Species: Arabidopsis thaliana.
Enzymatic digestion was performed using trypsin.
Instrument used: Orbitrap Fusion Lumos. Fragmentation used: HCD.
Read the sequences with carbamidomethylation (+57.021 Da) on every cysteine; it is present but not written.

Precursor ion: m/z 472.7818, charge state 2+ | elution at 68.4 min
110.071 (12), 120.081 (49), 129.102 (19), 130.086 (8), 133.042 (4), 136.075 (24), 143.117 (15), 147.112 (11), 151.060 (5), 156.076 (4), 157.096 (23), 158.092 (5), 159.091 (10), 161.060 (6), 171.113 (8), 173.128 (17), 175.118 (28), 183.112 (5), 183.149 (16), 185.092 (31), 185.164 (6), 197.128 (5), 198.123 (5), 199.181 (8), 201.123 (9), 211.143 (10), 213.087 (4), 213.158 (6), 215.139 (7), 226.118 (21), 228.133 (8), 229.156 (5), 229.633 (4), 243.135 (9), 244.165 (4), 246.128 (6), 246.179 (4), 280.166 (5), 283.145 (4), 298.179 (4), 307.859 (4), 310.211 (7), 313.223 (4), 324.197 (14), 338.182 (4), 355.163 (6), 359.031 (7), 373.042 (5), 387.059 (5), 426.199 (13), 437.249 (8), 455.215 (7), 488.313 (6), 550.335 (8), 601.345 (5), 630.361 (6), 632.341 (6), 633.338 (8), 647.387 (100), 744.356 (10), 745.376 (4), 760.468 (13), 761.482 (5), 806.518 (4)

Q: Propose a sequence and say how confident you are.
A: SPLPLVYR 99%

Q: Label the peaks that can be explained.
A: {"647.39": "y5", "185.09": "b2", "175.12": "y1", "136.08": "Y immonium", "157.10": "a2", "324.20": "y5++", "760.47": "y6", "437.25": "y3", "550.34": "y4", "310.21": "PLV internal", "630.36": "y5-NH3", "158.09": "y1-NH3", "280.17": "b3-H2O", "298.18": "b3", "338.18": "y2"}

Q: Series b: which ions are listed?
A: b2 and b3.

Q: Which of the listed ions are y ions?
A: y1, y2, y3, y4, y5 and y6.